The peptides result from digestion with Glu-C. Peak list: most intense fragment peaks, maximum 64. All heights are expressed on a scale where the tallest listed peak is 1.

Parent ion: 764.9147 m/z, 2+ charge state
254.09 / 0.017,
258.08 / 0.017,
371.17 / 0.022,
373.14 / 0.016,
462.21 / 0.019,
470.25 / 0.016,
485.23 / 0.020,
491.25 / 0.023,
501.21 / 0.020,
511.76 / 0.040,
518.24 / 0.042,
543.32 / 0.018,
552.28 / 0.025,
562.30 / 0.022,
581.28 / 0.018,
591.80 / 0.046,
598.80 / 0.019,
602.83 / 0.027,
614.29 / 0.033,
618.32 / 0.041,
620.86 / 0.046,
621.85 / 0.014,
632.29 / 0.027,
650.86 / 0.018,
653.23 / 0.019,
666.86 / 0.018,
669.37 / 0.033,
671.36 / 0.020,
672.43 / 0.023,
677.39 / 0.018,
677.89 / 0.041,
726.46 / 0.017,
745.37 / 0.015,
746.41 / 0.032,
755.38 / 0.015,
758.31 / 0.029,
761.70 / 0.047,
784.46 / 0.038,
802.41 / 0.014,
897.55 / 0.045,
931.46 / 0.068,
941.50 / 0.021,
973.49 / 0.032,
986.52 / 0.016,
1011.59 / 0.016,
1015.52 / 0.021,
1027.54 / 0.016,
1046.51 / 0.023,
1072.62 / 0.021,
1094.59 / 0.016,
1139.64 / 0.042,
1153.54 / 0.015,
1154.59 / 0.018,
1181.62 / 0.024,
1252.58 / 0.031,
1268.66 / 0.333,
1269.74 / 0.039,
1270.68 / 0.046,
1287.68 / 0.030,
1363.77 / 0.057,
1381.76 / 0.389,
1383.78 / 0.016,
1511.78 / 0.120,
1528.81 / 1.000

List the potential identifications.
{"LQSKVDLLNQEIE": "secure, 99%"}

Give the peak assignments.
501.21 y4-NH3; 518.24 y4; 614.29 y5-H2O; 632.29 y5; 671.36 b6; 745.37 y6; 784.46 b7; 897.55 b8; 973.49 y8; 1011.59 b9; 1139.64 b10; 1268.66 b11; 1270.68 y11-NH3; 1287.68 y11; 1363.77 b12-H2O; 1381.76 b12; 1528.81 p